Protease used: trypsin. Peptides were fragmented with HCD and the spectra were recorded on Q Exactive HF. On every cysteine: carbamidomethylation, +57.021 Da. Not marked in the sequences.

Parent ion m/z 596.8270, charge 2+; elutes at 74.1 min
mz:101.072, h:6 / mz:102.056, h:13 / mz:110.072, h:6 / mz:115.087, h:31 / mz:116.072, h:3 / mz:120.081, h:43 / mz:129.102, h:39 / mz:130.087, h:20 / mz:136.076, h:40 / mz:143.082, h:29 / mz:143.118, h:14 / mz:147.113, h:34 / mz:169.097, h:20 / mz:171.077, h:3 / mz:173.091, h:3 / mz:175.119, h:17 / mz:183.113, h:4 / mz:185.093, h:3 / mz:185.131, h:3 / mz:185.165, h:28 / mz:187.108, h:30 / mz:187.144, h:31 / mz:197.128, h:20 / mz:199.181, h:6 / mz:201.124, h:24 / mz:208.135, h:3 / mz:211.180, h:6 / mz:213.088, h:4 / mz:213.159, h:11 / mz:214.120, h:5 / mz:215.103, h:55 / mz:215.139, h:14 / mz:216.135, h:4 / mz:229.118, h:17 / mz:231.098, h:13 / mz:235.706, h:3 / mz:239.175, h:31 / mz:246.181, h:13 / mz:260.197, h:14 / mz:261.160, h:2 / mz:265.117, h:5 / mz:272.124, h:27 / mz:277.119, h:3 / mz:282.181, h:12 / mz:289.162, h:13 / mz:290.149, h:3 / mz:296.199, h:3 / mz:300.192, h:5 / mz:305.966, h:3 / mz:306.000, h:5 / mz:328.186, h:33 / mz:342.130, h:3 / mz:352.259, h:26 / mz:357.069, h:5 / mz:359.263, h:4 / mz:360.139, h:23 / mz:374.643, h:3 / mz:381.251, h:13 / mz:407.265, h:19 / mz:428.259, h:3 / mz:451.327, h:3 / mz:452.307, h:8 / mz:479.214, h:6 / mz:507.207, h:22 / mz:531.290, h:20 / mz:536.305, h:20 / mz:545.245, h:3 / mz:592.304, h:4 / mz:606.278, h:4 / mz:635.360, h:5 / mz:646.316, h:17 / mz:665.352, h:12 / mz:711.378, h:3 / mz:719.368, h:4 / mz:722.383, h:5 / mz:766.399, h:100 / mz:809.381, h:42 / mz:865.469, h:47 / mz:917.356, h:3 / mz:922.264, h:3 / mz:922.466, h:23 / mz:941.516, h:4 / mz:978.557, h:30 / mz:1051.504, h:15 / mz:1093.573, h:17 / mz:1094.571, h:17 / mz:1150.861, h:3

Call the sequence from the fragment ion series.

Precursor: m/z 596.8270; charge: 2+; neutral mass: 1191.639 Da.

We read the y series from the C-terminus, starting from water plus a proton (19.018):
y1 147.113: +128.095 = K
y2 260.197: +113.084 = L/I
y3 407.265: +147.068 = F
y4 536.305: +129.040 = E
y5 665.352: +129.047 = E
y6 766.399: +101.047 = T
y7 865.469: +99.070 = V
y8 978.557: +113.088 = L/I
y9 1093.573: +115.016 = possibly D
Whole peptide (MH+) minus the last y ion: 99.07 = V

Reading from the N-terminal end, the b series starts at a proton (1.007):
b2 215.103: +214.096 = a mass that would fit D + V
b3 328.186: +113.083 = L/I

Partial sequence: V{115.016}LVTEEFLK. Read L as L or I.

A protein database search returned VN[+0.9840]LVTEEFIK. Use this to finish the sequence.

N[+0.9840] accounts for the 115.016 gap (calc. 115.027).
Whole peptide: calculated 1191.639 Da, measured 1191.639.

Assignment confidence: 99%
Matched peaks: imm(E) (102.056), imm(F) (120.081), y1-H2O (129.102), y1-NH3 (130.087), y1 (147.113), a2 (187.108), b2 (215.103), y2 (260.197), a3 (300.192), b3 (328.186), int TEE-H2O (342.130), int TEE (360.139), y3 (407.265), int TEEF (507.207), y4 (536.305), y5 (665.352), y6 (766.399), y7 (865.469), y8 (978.557), y9 (1093.573), y9 M+1 (1094.571)